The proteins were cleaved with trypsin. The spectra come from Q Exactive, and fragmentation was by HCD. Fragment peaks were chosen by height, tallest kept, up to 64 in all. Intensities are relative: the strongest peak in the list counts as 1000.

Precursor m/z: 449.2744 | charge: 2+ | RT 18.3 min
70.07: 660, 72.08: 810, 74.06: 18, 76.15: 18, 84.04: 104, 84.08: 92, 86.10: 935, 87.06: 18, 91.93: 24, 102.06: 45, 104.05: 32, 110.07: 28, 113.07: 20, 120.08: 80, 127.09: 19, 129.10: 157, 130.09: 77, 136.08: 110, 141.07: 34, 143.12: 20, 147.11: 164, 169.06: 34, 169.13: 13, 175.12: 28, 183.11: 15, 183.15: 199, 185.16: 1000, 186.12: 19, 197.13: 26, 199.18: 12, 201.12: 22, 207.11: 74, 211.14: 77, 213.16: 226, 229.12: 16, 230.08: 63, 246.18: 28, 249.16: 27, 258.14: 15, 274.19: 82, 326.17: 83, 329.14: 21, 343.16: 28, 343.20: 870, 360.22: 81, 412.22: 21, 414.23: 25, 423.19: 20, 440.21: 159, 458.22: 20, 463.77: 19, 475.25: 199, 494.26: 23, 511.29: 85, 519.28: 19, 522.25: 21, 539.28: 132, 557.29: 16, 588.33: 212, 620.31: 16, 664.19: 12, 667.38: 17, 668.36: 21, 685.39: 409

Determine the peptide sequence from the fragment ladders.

Precursor record: m/z 449.2744 | charge 2+ | neutral mass 896.534 Da.

y-ion series, C-terminus onward, starting at 19.018 (water plus a proton):
y1 147.11: +128.09 = K
y2 246.18: +99.07 = V
y3 360.22: +114.04 = N
y4 475.25: +115.03 = D
y5 588.33: +113.08 = L/I
y6 685.39: +97.06 = P
From the last y ion to the intact peptide (MH+): 212.15 = a gap consistent with L/I + V

From these steps alone: <212.15>PLDNVK. L = Leu or Ile.

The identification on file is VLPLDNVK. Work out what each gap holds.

VL weighs 212.152, for the gap of 212.15.
Calculated mass 896.533 Da; observed 896.534 Da.

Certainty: 0.99
Peaks accounted for: 185.16: a(2); 86.10: L/I immonium; 343.20: y(6)++; 72.08: V immonium; 70.07: P immonium; 685.39: y(6); 213.16: b(2); 588.33: y(5); 183.15: internal-LP-CO; 475.25: y(4); 147.11: y(1); 440.21: internal-PLDN; 129.10: y(1)-H2O; 539.28: internal-PLDNV; 84.08: K-NH3 immonium; 326.17: internal-PLD; 360.22: y(3); 211.14: internal-LP; 130.09: y(1)-NH3; 230.08: internal-DN; 246.18: y(2); 343.16: internal-LDN; 201.12: internal-LD-CO; 329.14: internal-DNV; 668.36: y(6)-NH3; 458.22: y(4)-NH3; 87.06: N immonium; 667.38: y(6)-H2O; 229.12: internal-LD